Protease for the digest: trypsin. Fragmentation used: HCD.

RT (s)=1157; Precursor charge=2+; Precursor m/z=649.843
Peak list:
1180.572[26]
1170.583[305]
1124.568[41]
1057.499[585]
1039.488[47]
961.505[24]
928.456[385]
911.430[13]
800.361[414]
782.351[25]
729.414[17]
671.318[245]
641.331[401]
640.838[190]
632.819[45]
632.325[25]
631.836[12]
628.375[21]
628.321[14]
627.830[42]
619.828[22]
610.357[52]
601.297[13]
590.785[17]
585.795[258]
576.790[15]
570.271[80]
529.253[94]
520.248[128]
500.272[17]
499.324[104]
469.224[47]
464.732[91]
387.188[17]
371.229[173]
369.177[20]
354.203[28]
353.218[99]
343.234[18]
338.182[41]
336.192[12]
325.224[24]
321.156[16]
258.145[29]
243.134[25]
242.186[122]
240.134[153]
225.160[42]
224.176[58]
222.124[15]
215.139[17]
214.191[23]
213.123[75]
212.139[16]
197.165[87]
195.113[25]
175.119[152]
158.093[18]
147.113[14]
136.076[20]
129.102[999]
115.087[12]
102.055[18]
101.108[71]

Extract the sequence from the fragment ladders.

Neutral mass 1297.671 Da (precursor m/z 649.843, 2+).

y series, read from the C-terminus, starting from water plus a proton (19.018):
y1 175.119: +156.101 = R
y2 338.182: +163.063 = Y
y3 469.224: +131.042 = M
y4 570.271: +101.047 = T
y5 671.318: +101.047 = T
y6 800.361: +129.043 = E
y7 928.456: +128.095 = K
y8 1057.499: +129.043 = E
y9 1170.583: +113.084 = L/I
Subtract the last y ion from the whole peptide (MH+): 128.10 = K

We read the b series from the N-terminus, starting from a proton (1.007):
b2 242.186: +241.179 = maybe K + L/I; order not shown
b3 371.229: +129.043 = E
b4 499.324: +128.095 = K
b6 729.414: +230.090 = maybe E + T, or M + V; order not shown
b8 961.505: +232.091 = maybe M + T; order not shown
b9 1124.568: +163.063 = Y
Final b -> MH+ less water: 156.10 = R

The peptide matched here is KLEKETTMYR; its mass is calculated as 1297.670 Da. Telling L from I takes more than these masses.

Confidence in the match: very high
Explained peaks:
y8: 1057.50
y6: 800.36
p-17^2: 641.33
y7: 928.46
y9: 1170.58
y9^2: 585.80
y5: 671.32
p-18^2: 640.84
b3: 371.23
int. EK-18: 240.13
y1: 175.12
y8-18^2: 520.25
b2: 242.19
b4: 499.32
b3-18: 353.22
y8^2: 529.25
y7^2: 464.73
y4: 570.27
a1: 101.11
b2-18: 224.18
b5-18: 610.36
y8-18: 1039.49
y3: 469.22
b2-17: 225.16
y2: 338.18
b9: 1124.57
int. EK: 258.15
b3-17: 354.20
int. LE: 243.13
y6-18: 782.35
b8: 961.51
a2: 214.19
imm(Y): 136.08
int. EKE-18: 369.18
imm(E): 102.06
a3: 343.23
y1-17: 158.09
int. EKE: 387.19
b6: 729.41
int. LEKE: 500.27
int. LE-28: 215.14
y2-17: 321.16
y9-18^2: 576.79
y7-17: 911.43